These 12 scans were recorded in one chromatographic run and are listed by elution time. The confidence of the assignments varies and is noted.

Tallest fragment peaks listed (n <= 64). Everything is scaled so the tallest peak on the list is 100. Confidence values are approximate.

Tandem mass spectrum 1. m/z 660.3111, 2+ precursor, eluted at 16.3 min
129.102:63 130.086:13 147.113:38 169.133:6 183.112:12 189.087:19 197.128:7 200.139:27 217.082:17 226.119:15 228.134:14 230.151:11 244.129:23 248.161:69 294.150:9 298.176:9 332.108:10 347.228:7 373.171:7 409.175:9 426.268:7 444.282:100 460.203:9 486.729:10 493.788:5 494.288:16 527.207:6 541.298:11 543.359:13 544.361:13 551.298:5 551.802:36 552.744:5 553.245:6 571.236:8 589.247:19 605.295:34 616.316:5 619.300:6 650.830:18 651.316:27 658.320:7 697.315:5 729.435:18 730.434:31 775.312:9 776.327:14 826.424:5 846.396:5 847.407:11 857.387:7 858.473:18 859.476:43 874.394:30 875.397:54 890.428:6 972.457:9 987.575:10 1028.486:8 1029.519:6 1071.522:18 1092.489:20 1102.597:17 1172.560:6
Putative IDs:
1) QVSDN[Deamidated]GLPVDM[Oxidation]K - strong
Mods: deamidation on N5 and oxidation on M11; Cleavages seen: 6 of 11; Order not shown by the fragments: Q1-V2, S3-D4, N5-L7, P8-V9
Ion assignments: [(129.10, "y1-H2O+"), (130.09, "y1-NH3+"), (147.11, "y1+"), (200.14, "a2+"), (228.13, "b2+"), (230.15, "y2-CH4SO+"), (294.15, "y2+"), (409.18, "y3+"), (527.21, "b5-H2O+"), (541.30, "y5-CH4SO+"), (605.30, "y5+"), (697.32, "b7-H2O+"), (890.43, "y8+"), (1028.49, "y10-CH4SO+"), (1092.49, "y10+")]

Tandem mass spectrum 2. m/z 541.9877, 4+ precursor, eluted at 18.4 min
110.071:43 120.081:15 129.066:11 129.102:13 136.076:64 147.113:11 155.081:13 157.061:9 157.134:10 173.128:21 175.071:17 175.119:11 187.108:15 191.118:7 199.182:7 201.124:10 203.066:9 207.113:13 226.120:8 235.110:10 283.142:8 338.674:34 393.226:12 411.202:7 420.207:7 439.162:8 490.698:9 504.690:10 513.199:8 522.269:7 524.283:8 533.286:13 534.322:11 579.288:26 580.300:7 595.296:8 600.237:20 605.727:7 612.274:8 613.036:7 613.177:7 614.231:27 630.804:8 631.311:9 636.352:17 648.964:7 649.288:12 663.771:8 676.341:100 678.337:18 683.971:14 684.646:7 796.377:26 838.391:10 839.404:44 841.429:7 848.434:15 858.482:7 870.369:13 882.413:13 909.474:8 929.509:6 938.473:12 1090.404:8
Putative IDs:
1) N[Deamidated]SQC[Carbamidomethyl]HNYAGGHVYPGEAFR - moderate
2) NSQC[Carbamidomethyl]HN[Deamidated]YAGGHVYPGEAFR - very weak
These differ only in where the modification sits.
Ion assignments for the leading candidate: [(110.07, "imm(H)"), (120.08, "imm(F)"), (129.07, "internal AG"), (136.08, "imm(Y)"), (155.08, "internal PG"), (175.07, "a2+"), (175.12, "y1+"), (203.07, "b2+"), (207.11, "internal YA-CO"), (235.11, "internal YA"), (338.67, "y6++"), (393.23, "y3+"), (411.20, "y7-H2O++"), (420.21, "y7++"), (522.27, "y4+"), (579.29, "y5+"), (595.30, "y11++"), (605.73, "b11-NH3++"), (612.27, "y16+++"), (614.23, "b11++"), (630.80, "y12++"), (631.31, "y12++ iso1"), (663.77, "b12++"), (676.34, "y6+"), (683.97, "y18+++"), (839.40, "y7+"), (938.47, "y8+"), (1090.40, "b10+")]

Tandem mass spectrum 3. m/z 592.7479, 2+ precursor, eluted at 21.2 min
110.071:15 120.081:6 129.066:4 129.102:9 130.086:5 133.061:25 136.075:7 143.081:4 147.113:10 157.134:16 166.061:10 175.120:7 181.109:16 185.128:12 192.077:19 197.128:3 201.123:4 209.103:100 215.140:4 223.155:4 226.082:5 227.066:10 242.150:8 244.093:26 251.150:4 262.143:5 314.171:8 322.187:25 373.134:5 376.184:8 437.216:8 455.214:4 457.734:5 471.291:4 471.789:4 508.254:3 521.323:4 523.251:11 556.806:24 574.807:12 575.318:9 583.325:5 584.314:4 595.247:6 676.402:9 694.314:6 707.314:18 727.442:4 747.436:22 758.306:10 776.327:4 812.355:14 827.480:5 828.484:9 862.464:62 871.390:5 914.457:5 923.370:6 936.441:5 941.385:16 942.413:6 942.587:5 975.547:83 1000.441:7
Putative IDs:
1) DQESW[Oxidation]FNDK - moderate
Ion assignments: [(120.08, "imm(F)"), (129.10, "y1-H2O+"), (130.09, "y1-NH3+"), (147.11, "y1+"), (226.08, "b2-H2O+"), (227.07, "b2-NH3+"), (244.09, "b2+"), (262.14, "y2+"), (373.13, "b3+"), (376.18, "y3+"), (523.25, "y4+"), (707.31, "y5-H2O+"), (812.36, "y6+"), (923.37, "b7+"), (941.39, "y7+")]

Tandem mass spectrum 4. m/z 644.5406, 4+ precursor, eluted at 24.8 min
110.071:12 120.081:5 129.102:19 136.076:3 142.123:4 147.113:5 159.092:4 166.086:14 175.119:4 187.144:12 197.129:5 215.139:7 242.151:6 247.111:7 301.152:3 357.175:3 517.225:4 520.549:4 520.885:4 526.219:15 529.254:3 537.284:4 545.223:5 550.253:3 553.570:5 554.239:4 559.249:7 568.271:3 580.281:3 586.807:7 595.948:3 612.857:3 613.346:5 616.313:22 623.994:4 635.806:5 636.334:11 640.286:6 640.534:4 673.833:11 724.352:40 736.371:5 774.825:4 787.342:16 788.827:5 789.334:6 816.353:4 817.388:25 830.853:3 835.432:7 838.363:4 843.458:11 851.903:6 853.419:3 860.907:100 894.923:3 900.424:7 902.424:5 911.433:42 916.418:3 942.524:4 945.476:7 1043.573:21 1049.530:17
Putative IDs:
1) KDGEDLHEDVDHGEVLPNHDGTF - strong
Mods: none; Cleavages seen: 7 of 22; Cleavage: one end was not made by the enzyme; Order not shown by the fragments: D2-G3, E4-D5, L6-E14, P17-T22
Ion assignments: [(110.07, "imm(H)"), (120.08, "imm(F)"), (166.09, "y1+"), (301.15, "b3+"), (517.23, "a5+"), (526.22, "b14+++"), (545.22, "b5+"), (559.25, "b15+++"), (640.29, "prec-NH3++++"), (640.53, "prec-NH3++++ iso1"), (787.34, "y7+"), (788.83, "b14++"), (789.33, "b14++ iso1"), (816.35, "y22+++"), (838.36, "b15++"), (894.92, "b16++"), (900.42, "y8+")]

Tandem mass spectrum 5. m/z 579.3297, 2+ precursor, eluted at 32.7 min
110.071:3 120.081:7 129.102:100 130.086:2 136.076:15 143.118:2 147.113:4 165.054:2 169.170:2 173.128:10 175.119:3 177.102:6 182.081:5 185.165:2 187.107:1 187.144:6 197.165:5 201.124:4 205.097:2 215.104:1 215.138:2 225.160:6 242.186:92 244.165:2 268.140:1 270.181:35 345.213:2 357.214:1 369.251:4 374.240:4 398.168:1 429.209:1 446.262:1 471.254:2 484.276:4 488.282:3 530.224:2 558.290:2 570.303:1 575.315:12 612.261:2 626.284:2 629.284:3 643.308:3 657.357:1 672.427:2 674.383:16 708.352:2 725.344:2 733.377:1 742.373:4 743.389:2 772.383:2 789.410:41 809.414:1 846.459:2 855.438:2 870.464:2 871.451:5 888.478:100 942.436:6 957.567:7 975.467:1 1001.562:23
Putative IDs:
1) [Carbamidomethyl]-VLVDVSNNLK - strong
Mods: carbamidomethylation on the N-terminus; Cleavages seen: 8 of 9; Order not shown by the fragments: N8-L9
Ion assignments: [(129.10, "a1+"), (130.09, "y1-NH3+"), (147.11, "y1+"), (187.11, "internal VS"), (215.10, "internal VD"), (242.19, "a2+"), (270.18, "b2+"), (357.21, "y3-NH3+"), (369.25, "b3+"), (374.24, "y3+"), (429.21, "internal SNNL"), (471.25, "y4-NH3+"), (484.28, "b4+"), (488.28, "y4+"), (558.29, "y5-NH3+"), (575.32, "y5+"), (657.36, "y6-NH3+"), (674.38, "y6+"), (772.38, "y7-NH3+"), (789.41, "y7+"), (870.46, "y8-H2O+"), (871.45, "y8-NH3+"), (888.48, "y8+"), (1001.56, "y9+")]

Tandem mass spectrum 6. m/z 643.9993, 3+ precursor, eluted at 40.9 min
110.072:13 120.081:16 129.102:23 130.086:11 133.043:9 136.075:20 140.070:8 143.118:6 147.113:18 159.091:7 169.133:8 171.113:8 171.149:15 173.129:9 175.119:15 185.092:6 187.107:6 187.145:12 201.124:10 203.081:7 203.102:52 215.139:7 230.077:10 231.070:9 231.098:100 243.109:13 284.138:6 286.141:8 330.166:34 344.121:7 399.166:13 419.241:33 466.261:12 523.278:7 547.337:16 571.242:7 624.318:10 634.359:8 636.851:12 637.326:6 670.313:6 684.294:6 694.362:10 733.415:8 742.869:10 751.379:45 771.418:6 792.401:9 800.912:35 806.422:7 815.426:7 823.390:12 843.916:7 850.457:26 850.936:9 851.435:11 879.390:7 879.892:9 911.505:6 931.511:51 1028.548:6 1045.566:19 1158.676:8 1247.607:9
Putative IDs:
1) TEVVNN[Deamidated]NLNPTWKPFR - moderate
2) TEVVNNN[Deamidated]LNPTWKPFR - very weak
3) TEVVN[Deamidated]NNLNPTWKPFR - very weak
These differ only in where the modification sits.
Ion assignments for the leading candidate: [(120.08, "imm(F)"), (159.09, "imm(W)"), (175.12, "y1+"), (203.10, "a2+"), (230.08, "internal NN[Deamidated]"), (231.10, "b2+"), (330.17, "b3+"), (344.12, "internal NN[Deamidated]N"), (419.24, "y3+"), (466.26, "y7++"), (523.28, "y8++"), (547.34, "y4+"), (636.85, "y10++"), (694.36, "y11++"), (733.42, "y5+"), (742.87, "y12-NH3++"), (751.38, "y12++"), (792.40, "y13-NH3++"), (800.91, "y13++"), (850.46, "y14++"), (931.51, "y7+"), (1028.55, "y8-NH3+"), (1045.57, "y8+")]

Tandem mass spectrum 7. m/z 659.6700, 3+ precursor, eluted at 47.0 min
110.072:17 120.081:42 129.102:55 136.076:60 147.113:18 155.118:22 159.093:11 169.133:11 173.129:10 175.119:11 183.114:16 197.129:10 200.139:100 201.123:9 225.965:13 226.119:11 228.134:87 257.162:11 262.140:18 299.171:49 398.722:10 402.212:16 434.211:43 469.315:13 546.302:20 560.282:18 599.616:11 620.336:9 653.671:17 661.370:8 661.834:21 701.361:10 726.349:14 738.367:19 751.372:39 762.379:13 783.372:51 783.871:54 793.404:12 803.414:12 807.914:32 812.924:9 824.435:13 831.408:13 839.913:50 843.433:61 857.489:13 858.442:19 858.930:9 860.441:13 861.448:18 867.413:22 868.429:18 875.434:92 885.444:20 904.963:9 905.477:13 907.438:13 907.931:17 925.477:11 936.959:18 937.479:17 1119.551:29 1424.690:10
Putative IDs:
1) NLAINELINN[Deamidated]YREPM[Oxidation]R - strong
Mods: deamidation on N10 and oxidation on M15; Cleavages seen: 7 of 15; Order not shown by the fragments: N1-L2, L7-N10, Y11-M15
Ion assignments: [(136.08, "imm(Y)"), (175.12, "y1+"), (200.14, "a2+"), (228.13, "b2+"), (299.17, "b3+"), (402.21, "y6-CH4SO++"), (434.21, "y6++"), (560.28, "y13+++"), (661.83, "y10++"), (726.35, "y11++"), (751.37, "y12-CH4SO++"), (783.37, "y12++"), (783.87, "y12++ iso1"), (803.41, "y6-CH4SO+"), (807.91, "y13-CH4SO++"), (831.41, "y13-NH3++"), (839.91, "y13++"), (843.43, "y14-CH4SO++"), (867.41, "y6+"), (875.43, "y14++")]

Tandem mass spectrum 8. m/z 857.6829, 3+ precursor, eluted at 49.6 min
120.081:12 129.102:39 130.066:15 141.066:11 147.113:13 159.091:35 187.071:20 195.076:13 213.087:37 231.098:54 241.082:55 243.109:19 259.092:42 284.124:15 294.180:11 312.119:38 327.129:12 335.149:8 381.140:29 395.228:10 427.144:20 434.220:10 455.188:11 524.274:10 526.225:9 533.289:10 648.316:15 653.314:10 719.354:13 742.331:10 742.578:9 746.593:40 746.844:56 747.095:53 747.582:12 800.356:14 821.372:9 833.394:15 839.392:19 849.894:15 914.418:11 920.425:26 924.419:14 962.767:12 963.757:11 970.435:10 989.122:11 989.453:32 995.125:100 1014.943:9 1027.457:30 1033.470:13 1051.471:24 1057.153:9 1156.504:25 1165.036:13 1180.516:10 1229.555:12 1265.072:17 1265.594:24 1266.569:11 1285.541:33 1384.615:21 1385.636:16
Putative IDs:
1) [Carbamidomethyl]-GQWGTVC[Carbamidomethyl]DDEWEMSNADVVC[Carbamidomethyl]R - weak
Ion assignments: [(159.09, "imm(W)"), (243.11, "b2+"), (335.15, "y2+"), (434.22, "y3+"), (533.29, "y4+"), (648.32, "y5+"), (719.35, "y6+"), (833.39, "y7+"), (920.43, "y8+"), (1033.47, "y9-H2O+"), (1051.47, "y9+"), (1180.52, "y10+")]

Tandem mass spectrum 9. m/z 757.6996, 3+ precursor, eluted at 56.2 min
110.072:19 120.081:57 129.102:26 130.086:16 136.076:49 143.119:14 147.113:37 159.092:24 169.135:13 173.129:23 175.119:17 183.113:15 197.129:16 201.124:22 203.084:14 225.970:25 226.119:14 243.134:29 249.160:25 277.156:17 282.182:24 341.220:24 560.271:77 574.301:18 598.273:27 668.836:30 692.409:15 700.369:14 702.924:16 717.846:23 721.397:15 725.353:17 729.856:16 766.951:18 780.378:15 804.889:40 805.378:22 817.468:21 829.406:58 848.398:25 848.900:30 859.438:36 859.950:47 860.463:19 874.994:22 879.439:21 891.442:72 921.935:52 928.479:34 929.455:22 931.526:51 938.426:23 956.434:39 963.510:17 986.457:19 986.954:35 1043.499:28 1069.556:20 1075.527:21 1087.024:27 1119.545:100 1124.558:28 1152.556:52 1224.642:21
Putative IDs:
1) IYFGQDIPNM[Oxidation]FVEGTNSPPK isolated at M+1 - strong
Mods: oxidation on M10; Cleavages seen: 6 of 19; Order not shown by the fragments: I1-Y2, F3-F11, G14-S17
Ion assignments: [(120.08, "imm(F)"), (129.10, "y1-H2O+"), (130.09, "y1-NH3+"), (136.08, "imm(Y)"), (147.11, "y1+"), (249.16, "a2+"), (277.16, "b2+"), (341.22, "y3+"), (700.37, "y7+"), (829.41, "y8+"), (928.48, "y9+")]

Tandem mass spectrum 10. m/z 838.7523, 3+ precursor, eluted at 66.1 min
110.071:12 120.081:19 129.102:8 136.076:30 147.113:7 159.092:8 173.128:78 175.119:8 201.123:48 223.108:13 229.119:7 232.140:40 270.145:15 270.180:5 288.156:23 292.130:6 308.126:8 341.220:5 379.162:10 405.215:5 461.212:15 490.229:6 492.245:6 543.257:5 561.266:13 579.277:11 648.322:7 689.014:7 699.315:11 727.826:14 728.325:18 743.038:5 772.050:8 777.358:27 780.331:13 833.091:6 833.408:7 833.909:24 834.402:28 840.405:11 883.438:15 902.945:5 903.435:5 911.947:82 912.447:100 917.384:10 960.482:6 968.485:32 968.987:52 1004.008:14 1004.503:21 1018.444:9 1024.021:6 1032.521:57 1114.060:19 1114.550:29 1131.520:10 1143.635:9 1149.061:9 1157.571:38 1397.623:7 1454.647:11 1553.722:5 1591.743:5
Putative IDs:
1) SLSYGAIGVIVGHELTHGFDNN[Deamidated]GR - very strong
Mods: deamidation on N22; Cleavages seen: 18 of 23; Order not shown by the fragments: S1-L2, H13-E14, G18-D20, N21-N22
Ion assignments: [(110.07, "imm(H)"), (120.08, "imm(F)"), (136.08, "imm(Y)"), (173.13, "a2+"), (175.12, "y1+"), (201.12, "b2+"), (232.14, "y2+"), (270.15, "b3-H2O+"), (270.18, "internal IGV"), (288.16, "b3+"), (292.13, "internal YGA"), (308.13, "internal SYG"), (341.22, "internal AIGV"), (379.16, "internal SYGA"), (405.22, "internal YGAI"), (461.21, "y4+"), (490.23, "b5-H2O+"), (561.27, "b6-H2O+"), (579.28, "b6+"), (699.32, "y12++"), (727.83, "y13++"), (728.33, "y13++ iso1"), (743.04, "y21+++"), (772.05, "y22+++"), (777.36, "y14++"), (780.33, "y7+"), (833.91, "y15++"), (883.44, "y16++"), (902.95, "y17-H2O++"), (903.44, "y17-NH3++"), (911.95, "y17++"), (912.45, "y17++ iso1"), (917.38, "y8+"), (968.49, "y18++"), (968.99, "y18++ iso1"), (1004.01, "y19++"), (1004.50, "y19++ iso1"), (1018.44, "y9+"), (1032.52, "y20++"), (1114.06, "y21++"), (1131.52, "y10+"), (1149.06, "y22-NH3++"), (1157.57, "y22++"), (1397.62, "y12+"), (1454.65, "y13+"), (1553.72, "y14+")]

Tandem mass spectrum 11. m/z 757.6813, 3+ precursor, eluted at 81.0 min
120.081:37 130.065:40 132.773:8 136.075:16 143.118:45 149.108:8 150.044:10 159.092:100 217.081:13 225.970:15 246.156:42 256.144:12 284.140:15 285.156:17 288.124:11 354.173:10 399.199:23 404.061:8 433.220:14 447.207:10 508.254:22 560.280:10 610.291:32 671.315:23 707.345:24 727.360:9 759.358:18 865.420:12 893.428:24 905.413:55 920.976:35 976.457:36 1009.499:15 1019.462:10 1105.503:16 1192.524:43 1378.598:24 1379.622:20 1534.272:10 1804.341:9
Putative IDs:
1) [Carbamidomethyl]-LNNPNPWWSEAFSYFDAR - moderate
Ion assignments: [(120.08, "imm(F)"), (136.08, "imm(Y)"), (143.12, "a1+"), (159.09, "imm(W)"), (217.08, "internal SE"), (246.16, "y2+"), (256.14, "internal PW-CO"), (284.14, "internal PW"), (285.16, "b2+"), (399.20, "b3+"), (508.25, "y4+"), (610.29, "b5+"), (671.32, "y5+"), (707.35, "b6+"), (893.43, "b7+"), (905.41, "y7+"), (976.46, "y8+"), (1105.50, "y9+"), (1192.52, "y10+"), (1378.60, "y11+")]

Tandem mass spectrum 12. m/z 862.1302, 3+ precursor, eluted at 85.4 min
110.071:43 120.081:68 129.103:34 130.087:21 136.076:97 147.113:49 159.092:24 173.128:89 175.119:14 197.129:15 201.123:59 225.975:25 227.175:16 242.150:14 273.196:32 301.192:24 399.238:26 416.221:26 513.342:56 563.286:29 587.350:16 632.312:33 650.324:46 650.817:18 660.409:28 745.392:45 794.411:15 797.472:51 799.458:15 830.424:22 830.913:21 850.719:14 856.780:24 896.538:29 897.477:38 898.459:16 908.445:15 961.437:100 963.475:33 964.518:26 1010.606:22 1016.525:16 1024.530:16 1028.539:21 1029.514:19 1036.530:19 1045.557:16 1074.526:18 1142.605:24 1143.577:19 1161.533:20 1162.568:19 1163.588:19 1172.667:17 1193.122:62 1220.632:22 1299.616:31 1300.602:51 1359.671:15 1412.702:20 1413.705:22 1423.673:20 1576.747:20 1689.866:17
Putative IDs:
1) SLTDLQLDYIDLYLVHFPVGLK plus a sodium ion in place of a proton (+21.982 Da), site not determined - weak
Ion assignments: [(110.07, "imm(H)"), (120.08, "imm(F)"), (129.10, "y1-H2O+"), (130.09, "y1-NH3+"), (136.08, "imm(Y)"), (147.11, "y1+"), (173.13, "a2+"), (201.12, "b2+"), (399.24, "y7++"), (513.34, "y5+"), (660.41, "y6+"), (797.47, "y7+"), (896.54, "y8+"), (908.45, "b8+"), (1036.53, "b17++"), (1172.67, "y10+"), (1299.62, "b11+"), (1412.70, "b12+"), (1413.71, "b12+ iso1")]

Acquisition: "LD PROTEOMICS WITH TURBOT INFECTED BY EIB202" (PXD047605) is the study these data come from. The specimen is from Scophthalmus maximus. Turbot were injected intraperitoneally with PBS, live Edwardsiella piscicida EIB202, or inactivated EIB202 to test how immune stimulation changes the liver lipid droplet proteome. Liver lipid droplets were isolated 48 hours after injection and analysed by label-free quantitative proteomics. Sample details: material: liver lipid droplets; time: 48 hours post-injection; treatment: PBS injection (control). Peptides were generated by digestion with trypsin. Instrument: Q Exactive HF (fragmentation by HCD).